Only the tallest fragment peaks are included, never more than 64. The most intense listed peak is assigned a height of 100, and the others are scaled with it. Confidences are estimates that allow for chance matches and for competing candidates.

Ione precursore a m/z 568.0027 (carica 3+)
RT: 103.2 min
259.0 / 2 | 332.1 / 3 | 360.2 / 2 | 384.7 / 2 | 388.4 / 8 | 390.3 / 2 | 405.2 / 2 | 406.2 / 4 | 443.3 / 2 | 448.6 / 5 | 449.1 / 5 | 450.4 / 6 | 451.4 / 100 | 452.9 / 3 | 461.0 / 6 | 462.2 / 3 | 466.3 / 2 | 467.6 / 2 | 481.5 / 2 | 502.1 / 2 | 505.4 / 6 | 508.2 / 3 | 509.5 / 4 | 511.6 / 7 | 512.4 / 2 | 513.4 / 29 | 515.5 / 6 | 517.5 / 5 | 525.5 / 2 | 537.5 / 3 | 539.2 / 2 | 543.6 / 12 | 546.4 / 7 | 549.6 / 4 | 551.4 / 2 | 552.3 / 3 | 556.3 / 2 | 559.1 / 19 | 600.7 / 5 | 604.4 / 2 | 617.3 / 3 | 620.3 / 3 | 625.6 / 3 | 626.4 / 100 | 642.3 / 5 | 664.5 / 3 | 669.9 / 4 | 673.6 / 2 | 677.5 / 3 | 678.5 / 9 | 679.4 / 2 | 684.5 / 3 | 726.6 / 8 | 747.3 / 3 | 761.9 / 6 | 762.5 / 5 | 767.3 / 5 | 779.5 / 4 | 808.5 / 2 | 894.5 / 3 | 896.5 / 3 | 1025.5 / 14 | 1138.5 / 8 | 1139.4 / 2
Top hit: (tmtpro)-LFITDDELK(tmtpro)
Posterior probability: 98%
Other candidates: none in contention
Mods: a TMTpro tag on the N-terminus and a TMTpro tag on K9
Molecular formula: C66[13C]14H130N12[15N]4O23
Calculated monoisotopic mass: 1700.9846 Da
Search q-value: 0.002
From protein: Transient receptor potential cation channel subfamily M member 3 (Trpm3, J9SQF3)
Location: 1206-1214
Precursor neutral mass: 1700.986 Da
Labelled peaks:
y(1)+ +K(tmtpro) 451.4
y(4)+ +DEL 808.5
b(3)+ +(tmtpro)-LFI 678.5
b(4)+ +T 779.5
b(5)+ +D 894.5
b(7)+ +DE 1138.5
b(8)++ +L 626.4
b(3)+ isotope 679.4
b(7)+ isotope 1139.4

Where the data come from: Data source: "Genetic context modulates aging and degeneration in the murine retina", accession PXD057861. The sample comes from Mus musculus. Sample details: material: retina; mixed conditions: nine mouse strains at 4, 12 and 18 months, both sexes, plus pooled carrier channel. Digestion protease: trypsin. Mass spectrometer: Orbitrap Eclipse. Fragmentation method: CID. Fragment m/z values are accurate only to about 0.5.